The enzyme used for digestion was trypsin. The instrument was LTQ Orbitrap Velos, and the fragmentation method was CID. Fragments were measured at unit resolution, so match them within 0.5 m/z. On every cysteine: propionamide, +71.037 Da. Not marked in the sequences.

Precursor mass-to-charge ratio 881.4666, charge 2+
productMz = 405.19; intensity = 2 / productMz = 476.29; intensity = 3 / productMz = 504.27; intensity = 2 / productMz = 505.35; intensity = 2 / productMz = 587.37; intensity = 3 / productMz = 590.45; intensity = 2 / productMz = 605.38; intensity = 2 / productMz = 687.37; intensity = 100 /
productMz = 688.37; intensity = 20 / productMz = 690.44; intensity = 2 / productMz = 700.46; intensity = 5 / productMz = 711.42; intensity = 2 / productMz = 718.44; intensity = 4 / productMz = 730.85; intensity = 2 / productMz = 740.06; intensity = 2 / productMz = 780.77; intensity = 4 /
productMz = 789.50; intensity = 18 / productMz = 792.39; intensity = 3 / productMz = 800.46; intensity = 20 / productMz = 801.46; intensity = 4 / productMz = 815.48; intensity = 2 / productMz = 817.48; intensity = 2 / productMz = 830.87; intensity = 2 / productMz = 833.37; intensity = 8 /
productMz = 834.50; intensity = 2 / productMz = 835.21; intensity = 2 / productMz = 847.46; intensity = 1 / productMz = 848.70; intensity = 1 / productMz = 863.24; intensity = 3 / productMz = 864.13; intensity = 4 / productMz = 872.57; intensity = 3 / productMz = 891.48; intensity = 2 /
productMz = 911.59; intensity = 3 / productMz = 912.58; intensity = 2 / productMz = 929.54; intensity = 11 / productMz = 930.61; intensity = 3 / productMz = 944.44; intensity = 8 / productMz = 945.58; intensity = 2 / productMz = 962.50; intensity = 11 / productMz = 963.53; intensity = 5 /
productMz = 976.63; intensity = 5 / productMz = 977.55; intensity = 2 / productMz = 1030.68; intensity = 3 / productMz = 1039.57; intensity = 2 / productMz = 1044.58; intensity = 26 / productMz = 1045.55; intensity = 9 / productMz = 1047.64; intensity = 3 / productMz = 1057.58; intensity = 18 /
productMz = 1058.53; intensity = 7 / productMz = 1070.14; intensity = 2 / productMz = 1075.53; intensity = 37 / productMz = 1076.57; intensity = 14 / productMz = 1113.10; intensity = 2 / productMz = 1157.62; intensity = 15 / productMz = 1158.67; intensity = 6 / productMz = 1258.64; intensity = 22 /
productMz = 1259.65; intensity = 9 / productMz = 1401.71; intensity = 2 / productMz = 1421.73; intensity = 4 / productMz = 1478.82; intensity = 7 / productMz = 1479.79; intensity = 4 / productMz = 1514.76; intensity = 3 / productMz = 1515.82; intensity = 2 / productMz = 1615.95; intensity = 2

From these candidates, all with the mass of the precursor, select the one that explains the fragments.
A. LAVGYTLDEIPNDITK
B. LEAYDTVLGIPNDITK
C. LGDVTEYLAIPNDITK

Best fit: A

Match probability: 99%
Labelled peaks: {"b5": 504.27, "b6-H2O": 587.37, "b6": 605.38, "y6": 687.37, "y6 isotope": 688.37, "b7-H2O": 700.46, "b7": 718.44, "y13-H2O++": 730.85, "y14++": 789.50, "y7": 800.46, "y7 isotope": 801.46, "b8-H2O": 815.48, "b8": 833.37, "b8 isotope": 834.50, "parent-H2O++": 872.57, "y8-H2O": 911.59, "y8-H2O isotope": 912.58, "y8": 929.54, "y8 isotope": 930.61, "b9-H2O": 944.44, "b9-H2O isotope": 945.58, "b9": 962.50, "b9 isotope": 963.53, "y9": 1044.58, "y9 isotope": 1045.55, "a10": 1047.64, "b10-H2O": 1057.58, "b10-H2O isotope": 1058.53, "b10": 1075.53, "b10 isotope": 1076.57, "y10": 1157.62, "y10 isotope": 1158.67, "y11": 1258.64, "y11 isotope": 1259.65, "b13": 1401.71, "y12": 1421.73, "y13": 1478.82, "y13 isotope": 1479.79, "b14": 1514.76, "b14 isotope": 1515.82}